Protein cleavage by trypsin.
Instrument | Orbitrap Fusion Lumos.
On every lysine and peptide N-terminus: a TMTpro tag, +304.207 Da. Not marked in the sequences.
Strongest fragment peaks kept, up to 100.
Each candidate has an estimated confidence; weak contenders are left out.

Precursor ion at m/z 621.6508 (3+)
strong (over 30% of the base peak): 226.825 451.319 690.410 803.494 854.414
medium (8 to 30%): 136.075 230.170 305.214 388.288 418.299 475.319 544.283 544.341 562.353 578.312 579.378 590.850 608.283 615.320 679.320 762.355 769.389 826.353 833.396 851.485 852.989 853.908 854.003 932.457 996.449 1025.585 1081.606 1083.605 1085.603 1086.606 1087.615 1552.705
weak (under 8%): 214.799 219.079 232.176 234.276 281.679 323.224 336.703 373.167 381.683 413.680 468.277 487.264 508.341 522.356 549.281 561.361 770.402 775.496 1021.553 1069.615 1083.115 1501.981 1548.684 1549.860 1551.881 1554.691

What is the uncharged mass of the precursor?
Neutral mass = 3 × (m/z − 1.00728) = 1861.931 Da.

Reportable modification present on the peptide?
Yes, namely oxidation on M8 and oxidation on M11.

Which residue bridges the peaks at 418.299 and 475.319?
The observed gap, 57.020, agrees with the residue mass of glycine (G), 57.021.

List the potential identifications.
LGSQIYAM[Oxidation]AGM[Oxidation]QTR 99%

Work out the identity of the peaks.
608.283	y5
679.320	y6
826.353	y7
413.680	y7++
418.299	b1
475.319	b2
562.353	b3
690.410	b4
803.494	b5
487.264	y4-CH4SO
544.283	y5-CH4SO
615.320	y6-CH4SO
762.355	y7-CH4SO
381.683	y7-CH4SO++
833.396	y8-CH4SO
544.341	b3-H2O
775.496	a5
136.075	Y immonium
305.214	whole tag

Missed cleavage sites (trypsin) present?
Zero.